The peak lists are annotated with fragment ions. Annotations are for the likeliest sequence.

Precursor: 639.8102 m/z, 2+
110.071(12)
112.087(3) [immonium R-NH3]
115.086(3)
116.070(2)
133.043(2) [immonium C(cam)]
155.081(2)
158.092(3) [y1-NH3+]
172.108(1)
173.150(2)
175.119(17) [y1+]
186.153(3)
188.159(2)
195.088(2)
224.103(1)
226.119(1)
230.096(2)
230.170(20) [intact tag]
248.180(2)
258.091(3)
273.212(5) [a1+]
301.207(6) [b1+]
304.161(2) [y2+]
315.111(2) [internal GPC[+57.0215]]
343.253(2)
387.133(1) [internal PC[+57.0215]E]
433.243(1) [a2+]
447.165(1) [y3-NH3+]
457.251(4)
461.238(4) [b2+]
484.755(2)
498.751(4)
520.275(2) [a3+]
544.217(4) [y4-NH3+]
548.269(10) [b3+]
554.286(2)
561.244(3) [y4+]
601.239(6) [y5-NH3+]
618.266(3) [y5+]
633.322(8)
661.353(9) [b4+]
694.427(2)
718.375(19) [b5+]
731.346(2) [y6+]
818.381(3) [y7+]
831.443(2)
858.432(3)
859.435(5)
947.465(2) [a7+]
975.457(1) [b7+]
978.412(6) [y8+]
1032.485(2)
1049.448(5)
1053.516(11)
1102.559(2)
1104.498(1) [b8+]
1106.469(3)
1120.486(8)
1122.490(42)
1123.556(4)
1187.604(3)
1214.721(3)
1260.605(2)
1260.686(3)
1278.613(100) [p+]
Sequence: [+229.1629]-AC[+57.0215]SLGPC[+57.0215]ER [high]
Formula: C48[13C]4H88N15[15N]O17S2 | Monoisotopic mass: 1277.6059 Da | Precursor mass error: -0.1 ppm | Share of listed intensity explained: 60% | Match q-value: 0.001 | Protein's organism: Homo sapiens

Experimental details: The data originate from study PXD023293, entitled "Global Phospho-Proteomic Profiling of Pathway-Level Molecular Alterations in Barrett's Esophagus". Organism: Homo sapiens. Recorded for this sample: material: esophageal biopsy; multiplexed: Barrett's esophagus, paired adjacent normal and non-Barrett's control biopsies. Protease: trypsin. Data acquired on Q Exactive HF-X. Charge deconvolution was applied to those fragments whose charge was readable.